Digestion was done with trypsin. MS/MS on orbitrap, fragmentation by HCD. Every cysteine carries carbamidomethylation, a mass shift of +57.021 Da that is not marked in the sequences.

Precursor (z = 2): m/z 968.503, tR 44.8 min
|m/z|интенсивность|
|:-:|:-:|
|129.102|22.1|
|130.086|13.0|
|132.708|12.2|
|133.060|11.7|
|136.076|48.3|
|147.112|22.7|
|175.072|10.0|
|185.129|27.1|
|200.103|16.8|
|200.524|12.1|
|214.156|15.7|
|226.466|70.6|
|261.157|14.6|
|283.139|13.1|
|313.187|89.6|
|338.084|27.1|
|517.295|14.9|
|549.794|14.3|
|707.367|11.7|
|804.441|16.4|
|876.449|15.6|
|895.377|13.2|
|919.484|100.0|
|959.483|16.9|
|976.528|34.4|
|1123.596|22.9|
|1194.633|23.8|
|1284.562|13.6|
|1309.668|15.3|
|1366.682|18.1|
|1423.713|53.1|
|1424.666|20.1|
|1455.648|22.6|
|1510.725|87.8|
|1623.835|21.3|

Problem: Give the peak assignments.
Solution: y1-H2O (129.102), y1-NH3 (130.086), y1 (147.112), internal SS (175.072), b2 (185.129), internal AQ (200.103), b3 (313.187), y4 (517.295), y7 (804.441), y17^2 (876.449), precursor-H2O^2 (959.483), y9 (976.528), y10 (1123.596), y11 (1194.633), y12 (1309.668), y13 (1366.682), y14 (1423.713), y15 (1510.725), y16 (1623.835)

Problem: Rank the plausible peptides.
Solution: IAQLSGGDAFTASSLEQLK
Confidence in the match: 99%
Lower-ranked matches: none in contention

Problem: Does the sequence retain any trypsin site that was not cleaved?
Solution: Missed sites: 0.

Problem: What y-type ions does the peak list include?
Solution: y1, y4, y7, y9, y10, y11, y12, y13, y14, y15, y16 and y17.

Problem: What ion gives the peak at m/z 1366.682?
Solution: m/z 1366.682 is due to y13, that is, the last 13 residues (GDAFTASSLEQLK), charge 1+.